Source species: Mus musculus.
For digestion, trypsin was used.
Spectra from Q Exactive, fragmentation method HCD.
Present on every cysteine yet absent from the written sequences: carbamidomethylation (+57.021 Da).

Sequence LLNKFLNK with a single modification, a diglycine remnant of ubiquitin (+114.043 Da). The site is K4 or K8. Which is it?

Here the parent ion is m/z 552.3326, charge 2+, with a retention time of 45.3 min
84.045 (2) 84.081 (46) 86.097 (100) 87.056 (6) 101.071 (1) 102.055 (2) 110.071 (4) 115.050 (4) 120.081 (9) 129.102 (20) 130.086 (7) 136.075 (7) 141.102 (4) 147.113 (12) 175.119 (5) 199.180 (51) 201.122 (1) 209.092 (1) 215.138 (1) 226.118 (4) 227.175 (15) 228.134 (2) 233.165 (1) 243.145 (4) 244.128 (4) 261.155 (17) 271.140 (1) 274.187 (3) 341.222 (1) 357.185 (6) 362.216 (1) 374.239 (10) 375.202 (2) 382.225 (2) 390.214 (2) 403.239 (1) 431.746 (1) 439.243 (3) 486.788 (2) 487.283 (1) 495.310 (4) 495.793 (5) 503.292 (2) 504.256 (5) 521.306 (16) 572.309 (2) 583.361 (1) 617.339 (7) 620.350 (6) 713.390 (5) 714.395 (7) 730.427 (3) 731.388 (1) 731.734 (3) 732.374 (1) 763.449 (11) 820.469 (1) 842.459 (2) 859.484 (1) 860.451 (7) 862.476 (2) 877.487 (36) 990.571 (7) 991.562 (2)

K4 bears the modification, and the peptide is LLNK(gg)FLNK. Modification at K4 explains y1 at 147.113, y3 at 374.239 and y4 at 521.306; modification at K8 does not.

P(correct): 0.99
Fragment ions: 84.081 (imm K-NH3) | 86.097 (imm L/I) | 87.056 (imm N) | 120.081 (imm F) | 129.102 (y1-H2O) | 130.086 (y1-NH3) | 147.113 (y1) | 199.180 (a2) | 227.175 (b2) | 228.134 (int LN) | 243.145 (y2-H2O) | 244.128 (y2-NH3) | 261.155 (y2) | 341.222 (b3) | 357.185 (int NK(gg)) | 362.216 (int K(gg)F-CO) | 374.239 (y3) | 375.202 (int FLN) | 382.225 (y5++) | 390.214 (int K(gg)F) | 439.243 (y6++) | 487.283 (y7-NH3++) | 495.793 (y7++) | 504.256 (int NK(gg)F) | 521.306 (y4) | 583.361 (b4) | 617.339 (int LNK(gg)F) | 713.390 (b5-NH3) | 730.427 (b5) | 763.449 (y5) | 860.451 (y6-NH3) | 877.487 (y6) | 990.571 (y7)